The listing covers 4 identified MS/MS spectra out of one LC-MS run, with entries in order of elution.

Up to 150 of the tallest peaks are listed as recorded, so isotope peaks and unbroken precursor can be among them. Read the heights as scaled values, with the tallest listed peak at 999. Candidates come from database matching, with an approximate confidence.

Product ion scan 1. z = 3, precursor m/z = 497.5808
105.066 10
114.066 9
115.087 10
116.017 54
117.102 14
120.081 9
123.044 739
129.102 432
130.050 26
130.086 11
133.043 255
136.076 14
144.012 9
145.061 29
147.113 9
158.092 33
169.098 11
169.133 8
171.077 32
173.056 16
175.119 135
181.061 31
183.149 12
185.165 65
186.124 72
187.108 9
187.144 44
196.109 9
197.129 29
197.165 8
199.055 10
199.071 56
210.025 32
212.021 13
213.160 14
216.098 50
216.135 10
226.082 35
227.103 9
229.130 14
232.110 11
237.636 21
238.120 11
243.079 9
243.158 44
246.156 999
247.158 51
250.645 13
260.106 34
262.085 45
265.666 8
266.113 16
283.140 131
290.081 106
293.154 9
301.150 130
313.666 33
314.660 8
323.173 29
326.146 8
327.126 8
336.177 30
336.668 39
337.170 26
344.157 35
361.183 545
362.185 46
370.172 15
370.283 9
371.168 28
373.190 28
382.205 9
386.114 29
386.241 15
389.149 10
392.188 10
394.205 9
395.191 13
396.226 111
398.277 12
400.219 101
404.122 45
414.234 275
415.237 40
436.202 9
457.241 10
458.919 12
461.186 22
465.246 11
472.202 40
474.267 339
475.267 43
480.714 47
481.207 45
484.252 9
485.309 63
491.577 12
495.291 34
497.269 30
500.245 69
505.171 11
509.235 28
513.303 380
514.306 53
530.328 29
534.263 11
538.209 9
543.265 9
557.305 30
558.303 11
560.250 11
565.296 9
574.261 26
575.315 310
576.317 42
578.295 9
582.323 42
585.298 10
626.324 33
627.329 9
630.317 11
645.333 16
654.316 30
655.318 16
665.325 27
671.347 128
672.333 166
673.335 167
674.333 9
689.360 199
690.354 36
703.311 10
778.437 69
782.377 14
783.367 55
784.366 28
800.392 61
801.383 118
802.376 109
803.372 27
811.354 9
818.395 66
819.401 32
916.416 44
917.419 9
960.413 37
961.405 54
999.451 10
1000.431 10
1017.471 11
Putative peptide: DGKIVC[+57.0215]ENTLDAR - 0.99
Elemental formula: C60H103N19O23S | Calculated mass: 1489.7195 Da | Share of listed intensity explained: 67% | Observed mass: 1489.721 Da
Ions assigned:
ion	m/z
y1	175.119
y2	246.156
y3	361.183
y4	474.267
y4 2+	237.636
y5	575.315
y6	689.360
y7	818.395
b2	173.056
b3	301.150
b4	414.234
b5	513.303
b6	673.335
b7	802.376
b8	916.416
b9	1017.471
b9 2+	509.235
y1-NH3	158.092
y2-NH3	229.130
y3-NH3	344.157
y4-NH3	457.241
y5-H2O	557.305
y6-H2O	671.347
y6-NH3	672.333
y6-H2O 2+	336.177
y6-NH3 2+	336.668
y7-H2O	800.392
y8-H2O	960.413
y8-NH3	961.405
y8-H2O 2+	480.714
y8-NH3 2+	481.207
b3-H2O	283.140
b4-H2O	396.226
b5-H2O	495.291
b9-H2O	999.451
b9-NH3	1000.431
a2	145.061
a4	386.241
a5	485.309
p-H2O 3+	491.577
internal-IV-CO	185.165
internal-GK	186.124
internal-IV	213.160
internal-NT	216.098
internal-VC[+57.0215]-CO	232.110
internal-VC[+57.0215]	260.106
internal-C[+57.0215]E-CO	262.085
internal-C[+57.0215]E	290.081
internal-IVC[+57.0215]	373.190
internal-C[+57.0215]EN-H2O	386.114
internal-VC[+57.0215]E	389.149
internal-GKIV	398.277
internal-C[+57.0215]EN	404.122
internal-C[+57.0215]ENT	505.171
imm C(cam)	133.043
y2 isotope	247.158
y6-NH3 2+ isotope	337.170
y3 isotope	362.185
b4 isotope	415.237
y4 isotope	475.267
b5 isotope	514.306
y5 isotope	576.317
b6 isotope	674.333
b7 isotope	803.372
y7 isotope	819.401
b8 isotope	917.419

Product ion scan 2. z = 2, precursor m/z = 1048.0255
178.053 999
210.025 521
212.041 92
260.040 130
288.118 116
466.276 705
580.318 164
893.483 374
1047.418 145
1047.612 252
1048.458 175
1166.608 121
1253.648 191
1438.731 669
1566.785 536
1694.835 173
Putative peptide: ESAIQQGGASSSVLEANPPPR - 0.90
Elemental formula: C87H143N27O33 | Calculated mass: 2094.0342 Da | Share of listed intensity explained: 57% | Observed mass: 2094.036 Da
Ions assigned:
ion	m/z
y4	466.276
y5	580.318
y8	893.483
y11	1166.608
y12	1253.648
y15	1438.731
y16	1566.785
y17	1694.835
b3	288.118

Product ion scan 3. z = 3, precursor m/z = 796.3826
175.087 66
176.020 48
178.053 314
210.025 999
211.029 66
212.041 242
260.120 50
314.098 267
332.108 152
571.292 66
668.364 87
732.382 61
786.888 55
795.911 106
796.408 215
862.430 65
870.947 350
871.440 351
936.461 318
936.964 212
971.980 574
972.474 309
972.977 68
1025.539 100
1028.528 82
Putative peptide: DSEIAMGGYQPHHLSHRQPAR - 0.90
Elemental formula: C101H155N35O31S | Calculated mass: 2386.1349 Da | Share of listed intensity explained: 49% | Observed mass: 2386.126 Da
Ions assigned:
ion	m/z
y11 2+	668.364
y12 2+	732.382
y15 2+	870.947
y16 2+	936.461
y17 2+	971.980
y18 2+	1028.528
b3	332.108
y15-NH3 2+	862.430
b3-H2O	314.098
y16 2+ isotope	936.964
y17 2+ isotope	972.474
y17 2+ 2nd isotope	972.977

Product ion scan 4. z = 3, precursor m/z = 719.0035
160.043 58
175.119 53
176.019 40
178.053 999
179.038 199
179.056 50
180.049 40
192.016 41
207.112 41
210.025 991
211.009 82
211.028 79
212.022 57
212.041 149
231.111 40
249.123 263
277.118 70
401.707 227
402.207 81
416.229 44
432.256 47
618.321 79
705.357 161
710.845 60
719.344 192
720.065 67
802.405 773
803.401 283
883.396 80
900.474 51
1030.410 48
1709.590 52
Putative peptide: EFSFGGKEVDQEPSGEGVTR - 0.90
Elemental formula: C92H139N25O35 | Calculated mass: 2153.9865 Da | Share of listed intensity explained: 37% | Observed mass: 2153.989 Da
Ions assigned:
ion	m/z
y1	175.119
y4	432.256
y6	618.321
y7	705.357
y8	802.405
y8 2+	401.707
b2	277.118
a2	249.123
y8 2+ isotope	402.207
y8 isotope	803.401

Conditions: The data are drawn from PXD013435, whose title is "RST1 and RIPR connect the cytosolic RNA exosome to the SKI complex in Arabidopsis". Sample organism: Arabidopsis thaliana. Sample conditions: strain: Col-0; material: flower buds. Proteolysis: trypsin. Data were collected on Q Exactive.